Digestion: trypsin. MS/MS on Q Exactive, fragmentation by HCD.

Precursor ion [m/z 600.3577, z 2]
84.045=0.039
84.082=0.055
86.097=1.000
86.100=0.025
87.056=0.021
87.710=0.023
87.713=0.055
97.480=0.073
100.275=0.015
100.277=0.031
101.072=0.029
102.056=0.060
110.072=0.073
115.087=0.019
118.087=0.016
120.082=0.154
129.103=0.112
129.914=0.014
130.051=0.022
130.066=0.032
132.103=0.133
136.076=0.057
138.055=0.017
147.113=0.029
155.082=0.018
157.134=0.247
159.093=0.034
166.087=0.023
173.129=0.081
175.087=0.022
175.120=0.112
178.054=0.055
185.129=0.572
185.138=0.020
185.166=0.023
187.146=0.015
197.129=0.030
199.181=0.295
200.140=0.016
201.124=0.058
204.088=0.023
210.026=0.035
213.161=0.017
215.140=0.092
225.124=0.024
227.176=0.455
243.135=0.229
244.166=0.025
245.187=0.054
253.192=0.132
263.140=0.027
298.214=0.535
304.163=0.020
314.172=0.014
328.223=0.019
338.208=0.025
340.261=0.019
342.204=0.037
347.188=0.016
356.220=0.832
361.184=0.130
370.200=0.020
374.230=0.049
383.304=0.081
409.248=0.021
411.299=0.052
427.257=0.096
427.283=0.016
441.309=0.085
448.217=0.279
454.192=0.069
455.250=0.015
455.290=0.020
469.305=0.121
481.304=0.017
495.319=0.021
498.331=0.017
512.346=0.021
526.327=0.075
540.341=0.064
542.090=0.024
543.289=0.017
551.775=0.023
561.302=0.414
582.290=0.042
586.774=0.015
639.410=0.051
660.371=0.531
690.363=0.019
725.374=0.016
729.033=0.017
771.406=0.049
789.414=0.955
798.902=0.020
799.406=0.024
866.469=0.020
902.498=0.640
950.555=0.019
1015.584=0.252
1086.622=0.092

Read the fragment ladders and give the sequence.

The precursor is at m/z 600.3577, its charge is 2+, and its neutral mass is 1198.701 Da.

y series, reading in from the C-terminus, initial value water plus a proton (19.018):
y1 175.120: +156.102 = R
y2 304.163: +129.043 = E
y3 361.184: +57.021 = G
y4 448.217: +87.033 = S
y5 561.302: +113.085 = L/I
y6 660.371: +99.069 = V
y7 789.414: +129.043 = E
y8 902.498: +113.084 = L/I
y9 1015.584: +113.086 = L/I
y10 1086.622: +71.038 = A
From the end of the y ladder to the whole peptide (MH+): 113.09 = L/I

The b-ion series, read from the N-terminus, with a start of 1.007 (one proton):
b2 185.129: +184.122 = a gap that may be A + L/I (this step gives no order)
b3 298.214: +113.085 = L/I
b4 411.299: +113.085 = L/I
b5 540.341: +129.042 = E
b6 639.410: +99.069 = V

The match is IALLEVLSGER (calculated mass 1198.692 Da). Caveat: nothing in these steps tells L from I.

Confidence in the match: confident
Matched peaks: 86.097: L/I immonium, 789.414: y7, 356.220: internal LLE, 902.498: y8, 185.129: b2, 298.214: b3, 660.371: y6, 227.176: internal LL, 561.302: y5, 199.181: internal LL-CO, 448.217: y4, 1015.584: y9, 157.134: a2, 243.135: internal LE, 361.184: y3, 175.120: y1, 427.257: internal ALLE, 215.140: internal LE-CO, 1086.622: y10, 173.129: internal LS-CO, 383.304: a4, 540.341: b5, 102.056: E immonium, 201.124: internal LS, 411.299: b4, 639.410: b6, 771.406: y7-H2O, 84.045: E-H2O immonium, 342.204: internal LEV, 338.208: internal LLE-H2O, 225.124: internal LE-H2O, 185.166: internal VL-CO, 512.346: a5, 455.290: internal LLEV, 304.163: y2, 213.161: internal VL, 543.289: y5-H2O